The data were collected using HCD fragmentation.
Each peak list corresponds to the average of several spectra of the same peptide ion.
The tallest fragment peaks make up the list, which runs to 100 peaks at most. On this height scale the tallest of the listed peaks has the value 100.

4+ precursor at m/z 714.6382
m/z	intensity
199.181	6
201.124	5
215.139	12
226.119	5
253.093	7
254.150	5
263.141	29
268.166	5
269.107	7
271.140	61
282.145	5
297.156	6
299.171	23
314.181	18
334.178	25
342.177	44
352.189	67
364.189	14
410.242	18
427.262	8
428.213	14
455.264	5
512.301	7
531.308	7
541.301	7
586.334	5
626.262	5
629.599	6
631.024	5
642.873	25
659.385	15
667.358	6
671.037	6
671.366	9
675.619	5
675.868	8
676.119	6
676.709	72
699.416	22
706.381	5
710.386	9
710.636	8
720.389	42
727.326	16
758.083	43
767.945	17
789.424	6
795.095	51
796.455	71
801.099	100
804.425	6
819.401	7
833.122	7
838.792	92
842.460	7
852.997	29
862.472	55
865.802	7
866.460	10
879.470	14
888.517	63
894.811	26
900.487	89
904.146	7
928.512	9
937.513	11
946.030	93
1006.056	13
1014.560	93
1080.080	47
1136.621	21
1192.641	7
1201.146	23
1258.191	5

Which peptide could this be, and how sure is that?
GVNAIELMHDAIGHILQLRDNLKER
Conf.: 0.99
Not ruled out: n/a

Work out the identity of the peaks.
ion	m/z
int(HD)	253.09
int(MH)	269.11
b3	271.14
int(NAI)	299.17
a4	314.18
b4	342.18
a5	427.26
int(NAIE)	428.21
b5	455.26
y12+++	512.30
y13+++	531.31
y9++	586.33
y16+++	631.02
y10++	642.87
y5	659.39
y23++++	675.62
y23++++ M+1	675.87
y23++++ M+2	676.12
y17+++	676.71
y11++	699.42
prec-NH3++++	710.39
prec-NH3++++ M+1	710.64
y18+++	720.39
y19+++	758.08
y12++	767.95
y13++	796.46
y20+++	801.10
y21+++	838.79
y14++	853.00
y22+++	862.47
y15++	888.52
y23+++	900.49
y16-NH3++	937.51
y16++	946.03
y17-NH3++	1006.06
y17++	1014.56
y18++	1080.08
y19++	1136.62
y20++	1201.15